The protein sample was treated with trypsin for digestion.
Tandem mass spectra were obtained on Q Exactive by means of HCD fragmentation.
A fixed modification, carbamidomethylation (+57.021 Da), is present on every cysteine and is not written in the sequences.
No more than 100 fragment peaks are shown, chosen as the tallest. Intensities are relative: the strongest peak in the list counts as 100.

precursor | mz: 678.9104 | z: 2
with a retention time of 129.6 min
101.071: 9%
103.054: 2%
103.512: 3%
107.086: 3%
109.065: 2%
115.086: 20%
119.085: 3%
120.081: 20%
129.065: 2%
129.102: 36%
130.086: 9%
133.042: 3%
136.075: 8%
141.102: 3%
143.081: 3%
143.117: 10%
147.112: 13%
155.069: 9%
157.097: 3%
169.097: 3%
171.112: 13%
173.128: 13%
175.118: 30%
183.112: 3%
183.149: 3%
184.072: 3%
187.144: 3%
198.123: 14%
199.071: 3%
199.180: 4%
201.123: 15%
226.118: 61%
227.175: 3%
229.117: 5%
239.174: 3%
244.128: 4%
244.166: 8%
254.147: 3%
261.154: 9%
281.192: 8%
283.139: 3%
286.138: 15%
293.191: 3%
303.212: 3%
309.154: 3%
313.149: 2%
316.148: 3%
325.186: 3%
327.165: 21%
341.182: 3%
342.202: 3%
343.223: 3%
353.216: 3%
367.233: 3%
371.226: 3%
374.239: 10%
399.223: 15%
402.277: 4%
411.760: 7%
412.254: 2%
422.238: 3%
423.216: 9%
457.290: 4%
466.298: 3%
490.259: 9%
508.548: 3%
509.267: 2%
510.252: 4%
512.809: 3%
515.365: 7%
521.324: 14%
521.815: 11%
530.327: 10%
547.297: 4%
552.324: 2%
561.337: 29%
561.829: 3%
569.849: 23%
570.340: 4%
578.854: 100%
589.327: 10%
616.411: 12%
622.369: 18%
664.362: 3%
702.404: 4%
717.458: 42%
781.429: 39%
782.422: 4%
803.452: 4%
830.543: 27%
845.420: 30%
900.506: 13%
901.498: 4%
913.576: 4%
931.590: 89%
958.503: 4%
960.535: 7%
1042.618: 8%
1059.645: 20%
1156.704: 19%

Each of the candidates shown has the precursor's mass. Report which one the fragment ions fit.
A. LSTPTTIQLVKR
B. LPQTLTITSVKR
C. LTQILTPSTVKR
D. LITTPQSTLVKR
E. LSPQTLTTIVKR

E
b and y ions with a match: 9 for A, 4 for B, 4 for C, 7 for D and 15 for E.

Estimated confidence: very high
Fragment matches:
y10^2	578.85
y8	931.59
internal PQ	226.12
y6	717.46
y1	175.12
y7	830.54
y10-18^2	569.85
internal PQT	327.17
y9	1059.65
y10	1156.70
y11^2	622.37
b2	201.12
internal PQ-28	198.12
y9-18^2	521.32
a2	173.13
y5	616.41
y9-17^2	521.82
y9^2	530.33
imm. Q	101.07
y9-17	1042.62
y4	515.37
y8-18^2	457.29
b5-17	510.25
y8-18	913.58
y3	402.28
y10-17^2	570.34
internal PQT-18	309.15
y2	303.21
b2-18	183.11
y8^2	466.30
b5-18	509.27
internal SPQ	313.15